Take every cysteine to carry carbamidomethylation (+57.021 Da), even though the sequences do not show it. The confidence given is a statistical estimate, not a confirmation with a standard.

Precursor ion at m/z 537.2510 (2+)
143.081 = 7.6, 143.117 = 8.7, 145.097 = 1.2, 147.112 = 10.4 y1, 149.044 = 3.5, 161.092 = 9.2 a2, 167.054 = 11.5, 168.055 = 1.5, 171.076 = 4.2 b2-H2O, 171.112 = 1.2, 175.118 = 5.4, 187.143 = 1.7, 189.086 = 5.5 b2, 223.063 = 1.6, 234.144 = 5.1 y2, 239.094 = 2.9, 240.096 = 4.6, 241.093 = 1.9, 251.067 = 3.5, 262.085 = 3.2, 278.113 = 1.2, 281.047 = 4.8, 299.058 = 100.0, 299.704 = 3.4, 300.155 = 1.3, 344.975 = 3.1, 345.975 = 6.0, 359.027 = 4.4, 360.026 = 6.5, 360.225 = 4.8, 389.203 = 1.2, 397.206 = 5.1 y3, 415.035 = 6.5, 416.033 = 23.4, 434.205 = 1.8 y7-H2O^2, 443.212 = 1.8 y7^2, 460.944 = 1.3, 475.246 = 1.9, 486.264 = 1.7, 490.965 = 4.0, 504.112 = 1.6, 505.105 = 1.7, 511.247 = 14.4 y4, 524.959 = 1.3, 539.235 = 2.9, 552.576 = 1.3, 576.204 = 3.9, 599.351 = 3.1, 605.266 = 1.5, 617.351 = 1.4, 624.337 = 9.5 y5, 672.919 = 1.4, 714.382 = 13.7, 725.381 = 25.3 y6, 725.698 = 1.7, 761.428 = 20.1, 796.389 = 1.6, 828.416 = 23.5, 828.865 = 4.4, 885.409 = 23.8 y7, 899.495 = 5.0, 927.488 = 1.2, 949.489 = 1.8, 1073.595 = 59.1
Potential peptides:
1) STCTINYSK [near certain]
PTMs: only the fixed ones | Chemical formula: C44H72N12O17S | Mass error: +1.4 ppm | Share of listed intensity explained: 23% | Species: Homo sapiens | Observed mass: 1072.487 Da

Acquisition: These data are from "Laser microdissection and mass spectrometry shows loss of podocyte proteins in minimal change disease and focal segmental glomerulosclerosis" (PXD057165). Species: Homo sapiens. Sample conditions: material: kidney glomeruli (laser-microdissected, FFPE biopsy); clinical group: membranous nephropathy. Enzyme: trypsin. Acquisition instrument: Q Exactive.